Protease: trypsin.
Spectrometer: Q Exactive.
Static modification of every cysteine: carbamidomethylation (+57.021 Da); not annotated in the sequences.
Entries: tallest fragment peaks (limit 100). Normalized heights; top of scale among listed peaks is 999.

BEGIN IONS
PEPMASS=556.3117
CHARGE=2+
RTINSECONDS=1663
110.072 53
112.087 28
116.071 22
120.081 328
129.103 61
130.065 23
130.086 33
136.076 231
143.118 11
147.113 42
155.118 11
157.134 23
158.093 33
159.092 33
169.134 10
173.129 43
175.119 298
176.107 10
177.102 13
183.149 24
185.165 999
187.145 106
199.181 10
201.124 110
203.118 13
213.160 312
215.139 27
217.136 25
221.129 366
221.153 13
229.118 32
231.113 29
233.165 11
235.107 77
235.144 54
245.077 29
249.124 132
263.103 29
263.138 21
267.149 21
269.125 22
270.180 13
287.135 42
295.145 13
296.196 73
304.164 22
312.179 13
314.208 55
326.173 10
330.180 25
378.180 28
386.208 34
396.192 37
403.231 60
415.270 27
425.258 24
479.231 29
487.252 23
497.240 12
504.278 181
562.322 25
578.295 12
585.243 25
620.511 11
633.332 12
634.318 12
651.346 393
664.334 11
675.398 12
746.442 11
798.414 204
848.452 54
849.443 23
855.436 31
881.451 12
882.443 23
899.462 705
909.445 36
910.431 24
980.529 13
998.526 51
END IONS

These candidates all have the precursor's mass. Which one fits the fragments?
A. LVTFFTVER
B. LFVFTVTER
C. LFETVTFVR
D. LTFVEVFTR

Final answer: A, LVTFFTVER. Count the b and y ions that match: 11 for A, 4 for B, 2 for C and 5 for D.

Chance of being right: 0.99
Peak identities: R-NH3 immonium at 112.087, F immonium at 120.081, y1-NH3 at 158.093, int VT-CO at 173.129, y1 at 175.119, a2 at 185.165, int VT at 201.124, b2 at 213.160, int TF-CO at 221.129, int VE at 229.118, int TF-H2O at 231.113, int TF at 249.124, int FF-CO at 267.149, y2-NH3 at 287.135, int FF at 295.145, b3-H2O at 296.196, y2 at 304.164, b3 at 314.208, y5++ at 326.173, int TFF-H2O at 378.180, y3-NH3 at 386.208, int TFF at 396.192, y3 at 403.231, y4-NH3 at 487.252, int TFFT at 497.240, y4 at 504.278, y5-H2O at 633.332, y5-NH3 at 634.318, y5 at 651.346, y6 at 798.414, y7-H2O at 881.451, y7-NH3 at 882.443, y7 at 899.462, y8-H2O at 980.529, y8 at 998.526